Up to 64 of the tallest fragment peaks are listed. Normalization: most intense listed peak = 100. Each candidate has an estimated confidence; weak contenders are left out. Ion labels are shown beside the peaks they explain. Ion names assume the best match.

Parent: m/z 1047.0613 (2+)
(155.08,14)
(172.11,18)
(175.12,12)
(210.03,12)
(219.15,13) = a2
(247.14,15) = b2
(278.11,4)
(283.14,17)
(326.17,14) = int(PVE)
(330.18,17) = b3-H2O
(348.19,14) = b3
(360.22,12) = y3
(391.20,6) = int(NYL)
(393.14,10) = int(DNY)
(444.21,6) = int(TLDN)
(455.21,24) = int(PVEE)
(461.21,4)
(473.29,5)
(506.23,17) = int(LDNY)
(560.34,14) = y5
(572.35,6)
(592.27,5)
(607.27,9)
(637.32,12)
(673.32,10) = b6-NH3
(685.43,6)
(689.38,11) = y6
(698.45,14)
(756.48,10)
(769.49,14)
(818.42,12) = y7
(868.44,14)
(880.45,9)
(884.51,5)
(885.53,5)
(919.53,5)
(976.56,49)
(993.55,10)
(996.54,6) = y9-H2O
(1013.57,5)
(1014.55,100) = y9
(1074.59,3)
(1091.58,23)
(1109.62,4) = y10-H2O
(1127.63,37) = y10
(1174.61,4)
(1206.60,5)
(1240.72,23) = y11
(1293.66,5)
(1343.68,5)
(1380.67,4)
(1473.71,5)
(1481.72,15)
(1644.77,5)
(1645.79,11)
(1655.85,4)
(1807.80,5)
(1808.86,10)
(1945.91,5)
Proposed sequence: VFTLDNYLLPVEESINVK
Confidence in the match: near certain
Alternatives: none found
Intensity explained: 49% | Backbone bonds with an ion: 9 of 17 | Measured neutral mass: 2092.108 Da | Order not shown by the fragments: V1-F2, L4-Y7, P10-V11, S14-I15, N16-K18

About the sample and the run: Organism of origin: Salmo salar. The peptides come from proteins digested with trypsin. Spectrometer: Q Exactive.